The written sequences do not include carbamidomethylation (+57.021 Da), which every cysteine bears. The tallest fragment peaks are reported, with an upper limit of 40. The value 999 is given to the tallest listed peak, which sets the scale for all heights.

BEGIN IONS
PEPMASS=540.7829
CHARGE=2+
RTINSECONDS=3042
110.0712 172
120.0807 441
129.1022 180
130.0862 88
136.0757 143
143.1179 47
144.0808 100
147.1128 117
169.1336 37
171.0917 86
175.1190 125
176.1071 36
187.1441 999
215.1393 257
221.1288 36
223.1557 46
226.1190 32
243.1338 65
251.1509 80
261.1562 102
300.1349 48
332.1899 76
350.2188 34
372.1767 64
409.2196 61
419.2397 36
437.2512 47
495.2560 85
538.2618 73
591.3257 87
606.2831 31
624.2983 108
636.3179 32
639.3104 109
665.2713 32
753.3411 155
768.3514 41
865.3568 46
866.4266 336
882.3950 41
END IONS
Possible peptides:
- TILEEYANK (confidence 99%)
Chemical formula: C48H77N11O17 | Matched intensity: 59% | Bonds covered: 7 of 8 | Protein's organism: Dehalobacter restrictus | Observed mass: 1079.551 Da
Assigned peaks:
ion	m/z
a2	187.14
y7	866.43
b2	215.14
y1-18	129.10
y6	753.34
Imm-Y	136.08
y1	147.11
y5	624.30
y2	261.16
y1-17	130.09
y4	495.26
y3	332.19
internal LE	243.13
internal LEE	372.18
y5-18	606.28
Probably co-isolated: HLVSPGFNETEYAR, charge 3, m/z 540.60; its peaks: y1 175.12, b2 251.15, b3 350.22, y3 409.22, b4 437.25, y4 538.26, b6 591.33, y5 639.31, y6 768.35, y7 882.40

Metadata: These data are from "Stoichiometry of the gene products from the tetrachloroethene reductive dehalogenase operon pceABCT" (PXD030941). Sample origin: Dehalobacter restrictus. Proteins were proteolysed with trypsin. Instrument and fragmentation method: Orbitrap Exploris 480, HCD.